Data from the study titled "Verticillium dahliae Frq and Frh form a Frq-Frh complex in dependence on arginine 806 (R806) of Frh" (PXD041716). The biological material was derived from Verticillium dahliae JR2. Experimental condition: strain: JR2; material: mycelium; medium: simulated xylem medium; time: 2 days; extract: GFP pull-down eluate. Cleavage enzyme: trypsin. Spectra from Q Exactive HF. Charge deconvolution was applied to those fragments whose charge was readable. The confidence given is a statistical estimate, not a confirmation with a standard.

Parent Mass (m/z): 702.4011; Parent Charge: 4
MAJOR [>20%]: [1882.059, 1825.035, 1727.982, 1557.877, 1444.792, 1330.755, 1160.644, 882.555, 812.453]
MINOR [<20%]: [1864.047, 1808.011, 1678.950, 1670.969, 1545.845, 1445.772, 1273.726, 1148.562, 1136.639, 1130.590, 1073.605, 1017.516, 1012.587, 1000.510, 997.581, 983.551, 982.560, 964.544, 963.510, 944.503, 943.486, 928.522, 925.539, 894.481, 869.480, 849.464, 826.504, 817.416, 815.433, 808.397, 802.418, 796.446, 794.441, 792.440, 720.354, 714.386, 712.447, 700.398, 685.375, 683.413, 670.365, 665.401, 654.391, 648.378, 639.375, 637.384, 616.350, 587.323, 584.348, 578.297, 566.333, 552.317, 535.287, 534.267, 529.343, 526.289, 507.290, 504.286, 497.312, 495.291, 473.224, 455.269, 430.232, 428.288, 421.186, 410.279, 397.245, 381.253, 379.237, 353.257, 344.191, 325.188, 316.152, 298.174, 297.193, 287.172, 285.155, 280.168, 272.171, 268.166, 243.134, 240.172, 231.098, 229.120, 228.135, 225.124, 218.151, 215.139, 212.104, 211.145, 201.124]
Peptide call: TGKPLSVELGPGLLNGIYDGIQRPLAK (confidence 0.99)
Modifications: none | Precursor mass error: +0.0 ppm | Explained intensity: 76% | Cleavages seen: 19 of 26 | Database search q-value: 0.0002 | Neutral mass: 2805.575 Da
Assignments:
1825.035  y17
812.453  b8
1160.644  y10
1444.792  y13
882.555  y8
1882.059  y18
1557.877  y14
1727.982  y16
1330.755  y12
683.413  b7
997.581  y9
268.166  int LGP
1670.969  y15
285.155  int LNG
712.447  y6
1808.011  y17-NH3
982.560  b10
428.288  y4
584.348  b6
526.289  int PLSVE
410.279  y4-H2O
215.139  int EL-CO
1864.047  y18-H2O
201.124  y2-NH3
665.401  b7-H2O
925.539  b9
325.188  int LGPG
794.441  b8-H2O
212.104  int GPG
714.386  y13-NH3++
964.544  b10-H2O
397.245  int PLSV
1273.726  y11
211.145  int PL
229.120  int VE
497.312  b5
566.333  b6-H2O
639.375  int PLSVEL
287.172  b3
1136.639  b12
228.135  int LN
316.152  int SVE
552.317  int PGLLNG
381.253  int PGLL
616.350  b13-H2O++
218.151  y2
243.134  int EL
495.291  int PGLLN
225.124  int EL-H2O